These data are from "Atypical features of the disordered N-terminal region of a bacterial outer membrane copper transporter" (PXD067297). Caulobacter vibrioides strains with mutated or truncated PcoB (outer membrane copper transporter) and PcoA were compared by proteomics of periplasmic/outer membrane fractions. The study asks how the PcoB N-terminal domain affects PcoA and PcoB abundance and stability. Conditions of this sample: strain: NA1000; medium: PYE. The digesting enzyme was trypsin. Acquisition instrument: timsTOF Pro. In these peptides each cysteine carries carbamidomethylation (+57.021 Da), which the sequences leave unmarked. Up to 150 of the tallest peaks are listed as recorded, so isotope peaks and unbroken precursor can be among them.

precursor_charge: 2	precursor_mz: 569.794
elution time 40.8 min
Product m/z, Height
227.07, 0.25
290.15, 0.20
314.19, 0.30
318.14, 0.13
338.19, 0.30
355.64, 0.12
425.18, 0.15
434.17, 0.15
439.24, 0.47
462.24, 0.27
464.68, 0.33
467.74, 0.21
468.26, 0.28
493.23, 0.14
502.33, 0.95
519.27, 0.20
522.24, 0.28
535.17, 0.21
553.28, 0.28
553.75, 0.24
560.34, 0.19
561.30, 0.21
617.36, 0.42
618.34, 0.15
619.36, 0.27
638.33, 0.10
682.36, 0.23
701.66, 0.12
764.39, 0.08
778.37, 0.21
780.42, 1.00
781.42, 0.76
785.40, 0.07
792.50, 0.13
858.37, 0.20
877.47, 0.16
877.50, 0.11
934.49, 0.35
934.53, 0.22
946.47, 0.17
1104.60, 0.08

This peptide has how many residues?
A total of 10 residues.

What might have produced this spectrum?
GFGPYDLTIR (secure, 99%)

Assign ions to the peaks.
318.14 = int GPY, 439.24 = y7²⁺, 493.23 = int YDLT, 502.33 = y4, 522.24 = b5, 617.36 = y5, 780.42 = y6, 781.42 = y6 isotope, 877.47 = y7, 934.49 = y8, 946.47 = b9-H2O

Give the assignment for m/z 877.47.
What appears at m/z 877.47 is y7, namely the last 7 residues (PYDLTIR), charge 1+.

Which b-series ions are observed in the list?
b5.

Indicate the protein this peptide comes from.
Choline dehydrogenase (CCNA_02725, A0A0H3CBD0), residues 183 to 192.